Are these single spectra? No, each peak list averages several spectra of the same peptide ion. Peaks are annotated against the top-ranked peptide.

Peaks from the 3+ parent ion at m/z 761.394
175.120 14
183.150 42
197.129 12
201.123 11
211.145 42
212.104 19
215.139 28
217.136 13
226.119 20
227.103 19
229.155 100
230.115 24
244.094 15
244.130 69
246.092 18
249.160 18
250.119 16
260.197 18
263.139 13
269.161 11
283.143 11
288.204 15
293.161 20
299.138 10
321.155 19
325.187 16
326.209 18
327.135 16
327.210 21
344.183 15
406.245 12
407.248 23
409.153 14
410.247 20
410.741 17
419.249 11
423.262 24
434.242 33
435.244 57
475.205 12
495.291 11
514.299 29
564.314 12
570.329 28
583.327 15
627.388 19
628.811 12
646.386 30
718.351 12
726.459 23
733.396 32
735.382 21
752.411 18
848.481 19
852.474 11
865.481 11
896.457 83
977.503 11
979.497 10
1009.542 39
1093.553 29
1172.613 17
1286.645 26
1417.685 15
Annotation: 226.12 b4-NH3++, 260.20 y2, 325.19 int. PIN, 409.15 int. MNY, 423.26 y3, 495.29 int. PINGI, 564.31 b5-NH3, 570.33 y4, 628.81 b11-NH3++, 733.40 y5, 735.38 b7-NH3, 752.41 b7, 865.48 b8, 896.46 y6, 979.50 b9-NH3, 1009.54 y7, 1093.55 b10-NH3, 1172.61 y8, 1286.65 y9, 1417.69 y10
Proposed sequence: QNKPINGIMNYIYYFYLK (0.99)
Mods: none
Elemental formula: C110H160N24O27S
Share of listed intensity explained: 32%
Bonds covered: 10 of 17
Residues whose order the peaks leave open: Q1-G7, L17-K18

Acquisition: The sample was prepared from Escherichia coli. Ion dissociation was performed by HCD.